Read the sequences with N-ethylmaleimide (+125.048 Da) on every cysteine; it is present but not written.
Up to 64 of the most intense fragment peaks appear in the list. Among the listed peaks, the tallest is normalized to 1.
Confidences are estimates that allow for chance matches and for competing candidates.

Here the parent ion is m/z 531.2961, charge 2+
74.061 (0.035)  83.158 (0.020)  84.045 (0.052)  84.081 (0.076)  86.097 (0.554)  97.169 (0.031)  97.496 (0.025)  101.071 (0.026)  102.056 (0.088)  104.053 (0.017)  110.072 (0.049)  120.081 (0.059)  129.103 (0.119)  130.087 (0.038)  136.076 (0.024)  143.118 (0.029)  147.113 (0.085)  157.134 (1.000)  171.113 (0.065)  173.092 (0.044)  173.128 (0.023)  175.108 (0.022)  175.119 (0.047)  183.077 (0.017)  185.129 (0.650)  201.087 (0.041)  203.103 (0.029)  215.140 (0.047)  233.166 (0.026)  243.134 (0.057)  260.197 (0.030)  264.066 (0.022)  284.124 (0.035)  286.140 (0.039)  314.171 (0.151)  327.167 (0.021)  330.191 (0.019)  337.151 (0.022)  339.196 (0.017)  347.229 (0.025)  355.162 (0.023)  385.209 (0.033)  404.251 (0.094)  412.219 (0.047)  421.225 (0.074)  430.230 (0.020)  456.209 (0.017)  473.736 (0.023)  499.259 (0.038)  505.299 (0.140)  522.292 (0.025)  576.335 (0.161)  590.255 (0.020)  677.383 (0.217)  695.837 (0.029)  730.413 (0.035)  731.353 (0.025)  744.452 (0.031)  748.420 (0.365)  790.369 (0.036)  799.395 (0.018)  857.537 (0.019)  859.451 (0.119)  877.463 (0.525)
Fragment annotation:
y1: 147.113
y2: 260.197
y3: 347.229
y4: 404.251
y5: 505.299
y6: 576.335
y7: 677.383
y7^2: 339.196
y8: 748.420
y9: 877.463
b2: 185.129
b3: 314.171
b4: 385.209
y1-H2O: 129.103
y1-NH3: 130.087
y7-H2O^2: 330.191
y8-H2O: 730.413
y9-H2O: 859.451
y9-H2O^2: 430.230
a2: 157.134
p-H2O^2: 522.292
int AT: 173.092
int EA-H2O: 183.077
int EA: 201.087
int LE-CO: 215.140
int LE: 243.134
imm. T: 74.061
imm. E-H2O: 84.045
imm. K-NH3: 84.081
imm. L/I: 86.097
imm. E: 102.056
Suggested sequence: ALEATATGSLK
Match probability: 99%
Modifications: none | Error: +1.1 ppm | Bond coverage: 9 of 10 | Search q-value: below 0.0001 | Residues whose order the peaks leave open: A1-L2

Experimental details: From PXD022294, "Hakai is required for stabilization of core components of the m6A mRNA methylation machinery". Sample organism: Drosophila melanogaster. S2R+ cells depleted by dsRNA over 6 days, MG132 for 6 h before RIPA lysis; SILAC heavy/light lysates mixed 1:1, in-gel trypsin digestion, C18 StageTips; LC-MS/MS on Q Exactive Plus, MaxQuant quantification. Sample details: strain: S2R+; material: cells; genotype: control knockdown (lacZ dsRNA). Proteolytic enzyme: trypsin. Instrument: Q Exactive Plus (fragmentation by HCD).